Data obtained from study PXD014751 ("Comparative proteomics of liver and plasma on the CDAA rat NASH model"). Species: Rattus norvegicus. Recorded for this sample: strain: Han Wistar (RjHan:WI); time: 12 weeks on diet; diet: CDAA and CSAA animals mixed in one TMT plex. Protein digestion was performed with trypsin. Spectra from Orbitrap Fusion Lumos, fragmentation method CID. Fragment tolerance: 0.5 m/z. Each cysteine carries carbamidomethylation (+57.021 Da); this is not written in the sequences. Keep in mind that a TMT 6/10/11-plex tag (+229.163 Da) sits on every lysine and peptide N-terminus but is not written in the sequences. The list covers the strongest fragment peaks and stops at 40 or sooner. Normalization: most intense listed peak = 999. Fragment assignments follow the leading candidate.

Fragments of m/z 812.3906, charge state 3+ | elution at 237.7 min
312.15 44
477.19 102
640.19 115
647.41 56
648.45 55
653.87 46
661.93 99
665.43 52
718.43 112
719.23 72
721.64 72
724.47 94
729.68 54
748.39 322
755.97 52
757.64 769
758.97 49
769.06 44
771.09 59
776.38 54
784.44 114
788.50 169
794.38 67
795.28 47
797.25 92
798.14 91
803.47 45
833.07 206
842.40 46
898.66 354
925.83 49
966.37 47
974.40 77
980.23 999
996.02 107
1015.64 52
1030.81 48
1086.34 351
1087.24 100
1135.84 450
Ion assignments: {"477.19": "y4", "640.19": "y5 +Y", "771.09": "y6 +M", "842.40": "y7 +A", "661.93": "b10^2", "718.43": "b11^2 +L", "797.25": "b13^2 +SA", "833.07": "b14^2 +A", "898.66": "b15^2 +M", "980.23": "b16^2 +Y", "1086.34": "b18^2 +PD", "1135.84": "b19^2 +V", "788.50": "b13-H2O^2"}
Possible peptides:
* HGEEVTPEDVLSAAMYPDVF	0.90
Formula: C106[13C]4H164N23[15N]O36S | Error: -2.7 ppm | Intensity explained: 54% | Bond coverage: 8 of 19 | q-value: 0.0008 | Organism: Rattus norvegicus | Observed mass: 2434.150 Da | Residues whose order the peaks leave open: H1-V10, S12-A13, P17-D18